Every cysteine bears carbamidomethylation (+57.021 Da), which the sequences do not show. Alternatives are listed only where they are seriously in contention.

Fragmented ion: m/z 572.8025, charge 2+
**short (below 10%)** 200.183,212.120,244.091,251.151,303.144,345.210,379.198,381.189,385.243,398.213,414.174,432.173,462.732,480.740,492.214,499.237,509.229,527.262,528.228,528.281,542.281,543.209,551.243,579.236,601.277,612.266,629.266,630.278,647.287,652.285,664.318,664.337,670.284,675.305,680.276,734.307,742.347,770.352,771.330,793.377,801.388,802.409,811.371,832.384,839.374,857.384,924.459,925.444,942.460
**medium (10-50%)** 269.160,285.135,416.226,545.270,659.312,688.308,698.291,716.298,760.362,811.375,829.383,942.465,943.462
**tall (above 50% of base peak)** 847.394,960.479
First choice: AILSTNEFHL, firm
Mass error: -1.7 ppm
Share of listed intensity explained: 66%
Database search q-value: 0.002
Source protein: Glycosyltransferase (CCNA_00466, A0A0H3C5G9)
Protein positions: 171-180
Species: Caulobacter vibrioides
Termini: one end was not made by the enzyme
Matched peaks: 269.16: y2; 416.23: y3; 545.27: y4; 659.31: y5; 760.36: y6; 847.39: y7; 960.48: y8; 480.74: y8(2+); 385.24: b4; 251.15: y2-18; 527.26: y4-18; 742.35: y6-18; 829.38: y7-18; 942.47: y8-18; 528.28: y9-18(2+); 244.09: internal NE; 285.14: internal FH; 414.17: internal EFH; 432.17: internal STNE; 943.46: y8-18 13C

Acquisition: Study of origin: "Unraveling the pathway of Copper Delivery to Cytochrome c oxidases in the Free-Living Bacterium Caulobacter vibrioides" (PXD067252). The sample comes from Caulobacter vibrioides NA1000. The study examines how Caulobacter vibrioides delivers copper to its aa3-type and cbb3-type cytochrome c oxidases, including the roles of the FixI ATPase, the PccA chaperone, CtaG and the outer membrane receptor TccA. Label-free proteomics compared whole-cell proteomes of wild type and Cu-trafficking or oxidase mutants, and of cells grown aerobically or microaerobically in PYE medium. Sample details: strain: NA1000; material: whole cells. Digestion of the proteins employed trypsin. Mass spectrometer used: timsTOF Pro.